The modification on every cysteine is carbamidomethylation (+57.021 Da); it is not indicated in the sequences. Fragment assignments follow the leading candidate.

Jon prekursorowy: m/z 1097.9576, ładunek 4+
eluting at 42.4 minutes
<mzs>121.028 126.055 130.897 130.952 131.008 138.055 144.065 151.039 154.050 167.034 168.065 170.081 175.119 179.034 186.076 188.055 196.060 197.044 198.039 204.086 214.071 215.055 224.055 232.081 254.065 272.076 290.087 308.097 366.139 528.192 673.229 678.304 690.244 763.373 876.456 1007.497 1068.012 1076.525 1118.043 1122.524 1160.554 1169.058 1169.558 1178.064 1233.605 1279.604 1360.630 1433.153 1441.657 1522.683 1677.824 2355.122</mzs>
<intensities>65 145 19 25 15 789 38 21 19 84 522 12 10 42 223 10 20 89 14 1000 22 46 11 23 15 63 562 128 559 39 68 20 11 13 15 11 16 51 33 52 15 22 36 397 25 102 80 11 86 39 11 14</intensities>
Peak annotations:
oxonium HexNAc fragment	138.055
oxonium HexNAc fragment	144.065
oxonium HexNAc-2H2O	168.065
y1	175.119
oxonium HexNAc-H2O	186.076
oxonium HexNAc	204.086
oxonium NeuGc-H2O	290.087
oxonium NeuGc	308.097
oxonium HexHexNAc	366.139
oxonium Hex2HexNAc	528.192
b8	763.373
b9	876.456
b10	1007.497
Y0(2+)	1076.525
b11	1122.524
Y1(2+)	1178.064
Y2(2+)	1279.604
Y3(2+)	1360.630
Y4(2+)	1441.657
Y5(2+)	1522.683
b17	1677.824
Y1	2355.122
Match: YKGTAGNALMDGASQLVGEN(HexNAc4Hex5NeuGc2)R
Confidence: 0.90
Other candidates: -
PTMs: an N-glycan of composition HexNAc4Hex5NeuGc2 on N20; Error: +0.3 ppm; Bonds covered: 6 of 20; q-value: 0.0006; Species: Mus musculus; Neutral mass: 4387.801 Da

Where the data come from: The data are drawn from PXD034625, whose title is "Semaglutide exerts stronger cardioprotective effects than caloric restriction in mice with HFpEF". The sample analysed here came from Mus musculus. Proteins from plasma digested with trypsin, peptides fractionated offline (Dionex Ultimate 3000), separated by Easy-nLC 1200 and measured on Orbitrap Exploris 480 or Q Exactive HF; DDA library runs, DIA for samples. Sample details: material: blood plasma. The proteins underwent trypsin digestion. Fragmentation used: HCD.